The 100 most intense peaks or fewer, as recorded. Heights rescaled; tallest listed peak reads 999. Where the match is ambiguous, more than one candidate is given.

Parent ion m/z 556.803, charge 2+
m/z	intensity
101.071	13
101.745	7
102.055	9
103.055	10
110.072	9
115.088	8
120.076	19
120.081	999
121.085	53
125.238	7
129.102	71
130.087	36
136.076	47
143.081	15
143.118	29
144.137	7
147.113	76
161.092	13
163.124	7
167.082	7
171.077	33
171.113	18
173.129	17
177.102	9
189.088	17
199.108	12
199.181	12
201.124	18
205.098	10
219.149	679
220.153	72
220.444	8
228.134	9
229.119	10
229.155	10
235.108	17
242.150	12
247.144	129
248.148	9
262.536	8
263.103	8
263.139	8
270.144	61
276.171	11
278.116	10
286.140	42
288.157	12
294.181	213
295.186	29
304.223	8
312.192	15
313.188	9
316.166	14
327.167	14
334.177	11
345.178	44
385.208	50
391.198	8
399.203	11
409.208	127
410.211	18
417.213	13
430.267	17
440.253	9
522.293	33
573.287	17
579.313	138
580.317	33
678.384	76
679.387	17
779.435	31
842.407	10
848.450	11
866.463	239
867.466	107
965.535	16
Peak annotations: 147.113 [y1+ +K]; 294.181 [y2+ +F]; 409.208 [y3+ +D]; 522.293 [y4+ +I]; 579.313 [y5+ +G]; 678.384 [y6+ +V]; 779.435 [y7+ +T]; 866.463 [y8+ +S]; 965.535 [y9+ +V]; 247.144 [b2+ +FV]; 334.177 [b3+ +S]; 129.102 [y1-H2O+]; 130.087 [y1-NH3+]; 276.171 [y2-H2O+]; 391.198 [y3-H2O+]; 848.450 [y8-H2O+]; 316.166 [b3-H2O+]; 417.213 [b4-H2O+]; 219.149 [a2+]; 143.118 [int GI-CO]; 161.092 [int ST-CO]; 171.077 [int ST-H2O]; 171.113 [int GI]; 173.129 [int TV-CO]; 189.088 [int ST]; 201.124 [int TV]; 229.119 [int ID]; 235.108 [int DF-CO]; 263.103 [int DF]; 270.144 [int VST-H2O]; 286.140 [int GID]; 288.157 [int VST]; 345.178 [int STVG]; 385.208 [int VGID]; 120.081 [imm F]; 121.085 [imm F M+1]; 220.153 [a2+ M+1]; 248.148 [b2+ M+1]; 295.186 [y2+ M+1]; 410.211 [y3+ M+1]; 580.317 [y5+ M+1]; 679.387 [y6+ M+1]; 867.466 [y8+ M+1]
Match: FVSTVGIDFK
Confidence: 99%
Modified residues: none | Cleavages seen: 9 of 9 | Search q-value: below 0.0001 | Order not fixed by the main ion series: none

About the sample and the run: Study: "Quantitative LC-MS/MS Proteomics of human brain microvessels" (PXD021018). The sample was prepared from Homo sapiens. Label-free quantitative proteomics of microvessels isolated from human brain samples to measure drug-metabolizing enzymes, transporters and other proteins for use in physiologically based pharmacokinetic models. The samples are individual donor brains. Conditions of this sample: material: brain microvessels; extract: tryptic peptides (FASP). Proteins were subjected to digestion with trypsin. Instrument: Q Exactive HF, HCD.